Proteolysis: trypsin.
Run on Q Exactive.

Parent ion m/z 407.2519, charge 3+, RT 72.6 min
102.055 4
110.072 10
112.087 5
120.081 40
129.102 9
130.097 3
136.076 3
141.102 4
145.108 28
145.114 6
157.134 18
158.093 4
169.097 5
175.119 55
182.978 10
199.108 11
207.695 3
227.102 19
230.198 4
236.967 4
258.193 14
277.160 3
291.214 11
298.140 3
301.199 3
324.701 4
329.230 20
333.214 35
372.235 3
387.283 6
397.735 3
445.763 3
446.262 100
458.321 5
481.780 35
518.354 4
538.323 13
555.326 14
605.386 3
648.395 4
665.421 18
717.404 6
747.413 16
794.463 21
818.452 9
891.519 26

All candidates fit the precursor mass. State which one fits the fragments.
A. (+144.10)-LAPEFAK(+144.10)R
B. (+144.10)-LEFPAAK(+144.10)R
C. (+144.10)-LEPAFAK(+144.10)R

Option: A; peptide: (+144.10)-LAPEFAK(+144.10)R. For the b and y ions, the match counts are 12 for A, 4 for B and 7 for C.

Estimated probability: 0.99
Fragment assignments: 102.055 (immonium E); 112.087 (immonium R-NH3); 120.081 (immonium F); 141.102 (internal AP-CO); 145.108 (whole tag); 158.093 (y1-NH3); 169.097 (internal AP); 175.119 (y1); 199.108 (internal PE-CO); 227.102 (internal PE); 230.198 (a1); 258.193 (b1); 298.140 (internal APE); 324.701 (y4-NH3(2+)); 329.230 (b2); 333.214 (y4(2+)); 397.735 (y5(2+)); 446.262 (y6(2+)); 481.780 (y7(2+)); 518.354 (y3); 555.326 (b4); 648.395 (y4-NH3); 665.421 (y4); 717.404 (internal PEFAK(+144.10)); 794.463 (y5); 891.519 (y6)